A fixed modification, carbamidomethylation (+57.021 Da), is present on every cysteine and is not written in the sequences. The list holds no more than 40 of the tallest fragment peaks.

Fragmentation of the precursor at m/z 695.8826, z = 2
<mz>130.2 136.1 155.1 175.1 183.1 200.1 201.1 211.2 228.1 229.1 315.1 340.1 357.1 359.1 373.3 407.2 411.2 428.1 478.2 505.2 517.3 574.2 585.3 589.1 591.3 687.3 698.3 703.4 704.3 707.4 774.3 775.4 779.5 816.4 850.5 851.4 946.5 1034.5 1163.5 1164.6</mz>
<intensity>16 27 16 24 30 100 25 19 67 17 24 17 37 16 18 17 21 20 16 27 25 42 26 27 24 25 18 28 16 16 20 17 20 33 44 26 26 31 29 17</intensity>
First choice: NLEAIANEYLLK
Assignment confidence: 99%
Elemental formula: C63H103N15O20 | Calculated mass: 1389.7504 Da | Error: +0.2 ppm | Cleavages seen: 6 of 11 | Species: Trichodesmium erythraeum | Observed mass: 1389.751 Da | Order not shown by the fragments: N1-L2, N7-Y9, L10-K12
Ion assignments:
mz,ion
136.1,imm. Y
200.1,a2
211.2,b2-17
228.1,b2
340.1,b3-17
357.1,b3
373.3,y3
411.2,b4-17
428.1,b4
698.3,a7
779.5,y6
850.5,y7
851.4,y7 isotope
946.5,y8-17
1034.5,y9
1163.5,y10
1164.6,y10 isotope

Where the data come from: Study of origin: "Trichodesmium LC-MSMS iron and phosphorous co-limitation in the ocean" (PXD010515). The sample was obtained from Trichodesmium erythraeum IMS101. Digested with trypsin. Recorded on Orbitrap Fusion. The fragment scans are low resolution (about ±0.5 m/z).